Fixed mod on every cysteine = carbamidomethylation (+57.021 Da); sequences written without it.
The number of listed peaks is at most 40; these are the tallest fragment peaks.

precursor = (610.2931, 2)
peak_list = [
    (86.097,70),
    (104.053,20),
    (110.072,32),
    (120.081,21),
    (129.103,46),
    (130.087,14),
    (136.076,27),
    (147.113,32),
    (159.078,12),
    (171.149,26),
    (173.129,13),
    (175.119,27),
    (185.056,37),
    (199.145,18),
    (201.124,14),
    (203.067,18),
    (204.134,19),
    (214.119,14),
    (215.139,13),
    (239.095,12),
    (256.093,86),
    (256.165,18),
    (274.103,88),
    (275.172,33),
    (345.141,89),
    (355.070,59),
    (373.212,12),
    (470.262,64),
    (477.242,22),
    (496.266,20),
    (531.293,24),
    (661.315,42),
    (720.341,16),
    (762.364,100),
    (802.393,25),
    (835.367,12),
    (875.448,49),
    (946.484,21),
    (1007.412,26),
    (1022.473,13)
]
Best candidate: DSAAITGDDVAGK, high
Elemental formula: C49H82N14O22 | Monoisotopic mass: 1218.5728 Da | Bonds covered: 8 of 12 | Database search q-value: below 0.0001 | From protein: Eukaryotic initiation factor 4G (EIF4G, D8LKQ5) | Protein positions: 117-129 | Observed mass: 1218.572 Da | Residues whose order the peaks leave open: D1-S2, G7-V10
Fragment assignments: immonium L/I = 86.10, y1-H2O = 129.10, y1-NH3 = 130.09, y1 = 147.11, SA internal = 159.08, b2-H2O = 185.06, b2 = 203.07, y2 = 204.13, IT internal = 215.14, b3-H2O = 256.09, AAI internal = 256.17, b3 = 274.10, y3 = 275.17, b4 = 345.14, y7 = 661.32, y8 = 762.36, y9 = 875.45, y10 = 946.48

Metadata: The sample material stems from Ectocarpus siliculosus. Protein cleavage by trypsin. Instrument: Q Exactive HF-X, HCD.